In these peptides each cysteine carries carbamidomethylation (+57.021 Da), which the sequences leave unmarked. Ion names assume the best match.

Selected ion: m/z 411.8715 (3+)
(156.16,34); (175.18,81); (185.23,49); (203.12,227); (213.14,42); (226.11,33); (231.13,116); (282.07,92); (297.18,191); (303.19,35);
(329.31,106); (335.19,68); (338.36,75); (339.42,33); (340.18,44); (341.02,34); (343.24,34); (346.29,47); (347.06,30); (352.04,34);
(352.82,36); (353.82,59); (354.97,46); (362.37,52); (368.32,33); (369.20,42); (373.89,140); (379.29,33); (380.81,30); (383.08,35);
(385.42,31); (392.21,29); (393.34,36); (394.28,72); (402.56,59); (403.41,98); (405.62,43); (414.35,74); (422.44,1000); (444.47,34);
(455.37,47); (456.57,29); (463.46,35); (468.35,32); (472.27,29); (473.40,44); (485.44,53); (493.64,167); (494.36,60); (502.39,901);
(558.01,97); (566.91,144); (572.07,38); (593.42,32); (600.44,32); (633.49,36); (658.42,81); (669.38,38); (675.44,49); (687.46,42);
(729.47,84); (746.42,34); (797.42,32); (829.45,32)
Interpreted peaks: {"422.44": "b8²⁺", "502.39": "y9²⁺ or b5", "203.12": "a2", "297.18": "y8³⁺", "493.64": "y9-H2O²⁺ or y9-NH3²⁺", "231.13": "b2", "658.42": "y5-NH3", "175.18": "y1", "675.44": "y5", "346.29": "b3", "687.46": "b7"}
What it could be:
#1 MVDVGGQRSER [0.75]

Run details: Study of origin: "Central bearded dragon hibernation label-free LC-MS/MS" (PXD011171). Sample from Pogona vitticeps. Enzymatic digestion was performed using trypsin. Instrument = Orbitrap Fusion Lumos. Expect fragment mass errors of up to 0.5 m/z.